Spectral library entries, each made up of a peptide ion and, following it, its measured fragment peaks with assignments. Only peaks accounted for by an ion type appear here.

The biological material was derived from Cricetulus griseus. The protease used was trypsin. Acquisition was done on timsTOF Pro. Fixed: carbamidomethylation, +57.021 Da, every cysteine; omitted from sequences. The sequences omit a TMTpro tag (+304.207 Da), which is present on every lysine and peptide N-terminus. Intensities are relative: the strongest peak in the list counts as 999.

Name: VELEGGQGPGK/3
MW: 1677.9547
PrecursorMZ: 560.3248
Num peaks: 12
376.29 153 a1
404.29 416 b1
451.32 193 y1
505.33 87 a2
508.34 623 y2
533.33 999 b2
605.40 246 y3
646.41 777 b3
662.41 291 y4
775.45 375 b4
832.48 61 b5
889.49 234 b6
Confidence: 99%

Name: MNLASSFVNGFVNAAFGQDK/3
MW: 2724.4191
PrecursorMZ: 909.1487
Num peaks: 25
120.08 801 imm. F
172.07 50 internal NG
305.21 44 intact tag
451.32 63 y1
549.32 36 y2-NH3
566.34 114 y2
577.82 37 y8++
734.42 192 b4
751.43 281 y4
821.45 130 b5
881.48 110 y5-NH3
890.47 144 b6-H2O
898.50 260 y5
969.53 145 y6
1027.55 34 a7
1037.54 148 b7-H2O
1040.56 99 y7
1055.55 192 b7
1136.63 53 b8-H2O
1154.62 107 b8
1253.68 43 y9
1307.66 106 b10-H2O
1325.70 999 b10
1455.73 85 b11-NH3
1756.91 283 b14
Confidence: 99%